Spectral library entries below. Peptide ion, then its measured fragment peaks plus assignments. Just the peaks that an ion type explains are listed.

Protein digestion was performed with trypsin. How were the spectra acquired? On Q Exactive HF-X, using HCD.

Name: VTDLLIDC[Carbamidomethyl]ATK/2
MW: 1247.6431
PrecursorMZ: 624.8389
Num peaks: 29
129.104 12 y1-18
130.088 6 y1-17
147.115 12 y1
173.131 66 a2
183.115 13 b2-18
189.090 4 int. TD-28
199.184 8 int. LL-28
201.126 63 b2
217.085 9 int. TD
227.178 7 int. LL
229.122 13 int. DL
248.164 12 y2
298.144 43 b3-18
316.155 77 b3
319.204 9 y3
330.170 28 int. TDL
342.207 13 int. DLL
401.245 21 a4
429.240 23 b4
443.259 17 int. TDLL
479.233 30 y4
514.329 6 a5
542.324 9 b5
594.263 46 y5
707.349 100 y6
820.434 72 y7
933.521 25 y8
1048.549 59 y9
1149.586 15 y10
Est. probability: 99%

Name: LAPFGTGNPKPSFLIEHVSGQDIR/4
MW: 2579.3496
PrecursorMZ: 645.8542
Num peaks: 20
110.073 22 imm H
120.083 12 imm F
157.136 32 a2
175.121 8 y1
185.131 22 b2
288.207 100 y2
456.245 10 y8^2+
574.268 18 int. PFGTGN
588.320 9 y5
599.823 36 y22^4+
600.073 49 y22^4+ 13C
675.351 46 y6
718.054 27 y20^3+
767.076 28 y21^3+
774.420 24 y7
799.429 69 y14^2+
911.480 14 y8
912.009 8 y16^2+
912.504 15 y16^2+ 13C
1040.530 11 y9
Est. probability: 99%